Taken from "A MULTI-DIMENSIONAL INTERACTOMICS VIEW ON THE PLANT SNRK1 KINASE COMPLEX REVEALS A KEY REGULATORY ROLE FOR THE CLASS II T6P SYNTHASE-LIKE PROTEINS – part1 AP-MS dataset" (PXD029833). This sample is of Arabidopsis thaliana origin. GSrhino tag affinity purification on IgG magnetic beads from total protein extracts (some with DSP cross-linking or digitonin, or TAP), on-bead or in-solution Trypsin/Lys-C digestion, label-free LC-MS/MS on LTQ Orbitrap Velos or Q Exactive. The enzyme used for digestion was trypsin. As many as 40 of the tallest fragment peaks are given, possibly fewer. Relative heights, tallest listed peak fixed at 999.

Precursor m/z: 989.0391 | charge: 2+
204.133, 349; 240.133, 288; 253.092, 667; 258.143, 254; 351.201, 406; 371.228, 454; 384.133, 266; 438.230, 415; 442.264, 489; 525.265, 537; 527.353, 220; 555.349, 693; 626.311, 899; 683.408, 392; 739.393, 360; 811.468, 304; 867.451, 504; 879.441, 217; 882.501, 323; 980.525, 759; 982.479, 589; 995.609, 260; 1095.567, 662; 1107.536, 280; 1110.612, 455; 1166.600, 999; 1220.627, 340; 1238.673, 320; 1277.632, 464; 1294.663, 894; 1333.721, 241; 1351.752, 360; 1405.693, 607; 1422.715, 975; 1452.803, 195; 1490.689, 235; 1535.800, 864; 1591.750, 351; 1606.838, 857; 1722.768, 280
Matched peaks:
204.133  y(2) +GK
351.201  y(3) +F
438.230  y(4) +S
525.265  y(5) +S
626.311  y(6) +T
739.393  y(7) +I
867.451  y(8) +Q
982.479  y(9) +D
1095.567  y(10) +L
1166.600  y(11) +A
1294.663  y(12) +Q
1422.715  y(13) +Q
1535.800  y(14) +L
1606.838  y(15) +A
258.143  b(2) +KE
371.228  b(3) +I
442.264  b(4) +A
555.349  b(5) +L
683.408  b(6) +Q
811.468  b(7) +Q
882.501  b(8) +A
1110.612  b(10) +LD
1238.673  b(11) +Q
1351.752  b(12) +I
1452.803  b(13) +T
1277.632  y(12)-NH3
1405.693  y(13)-NH3
240.133  b(2)-H2O
527.353  a(5)
980.525  p-NH3++
Candidates, best first:
  KEIALQQALDQITSSFGK - 99%
Chemical formula: C87H145N23O29
Calculated mass: 1976.0579 Da
Error: +2.9 ppm
Intensity explained: 84%
Bond coverage: 15 of 17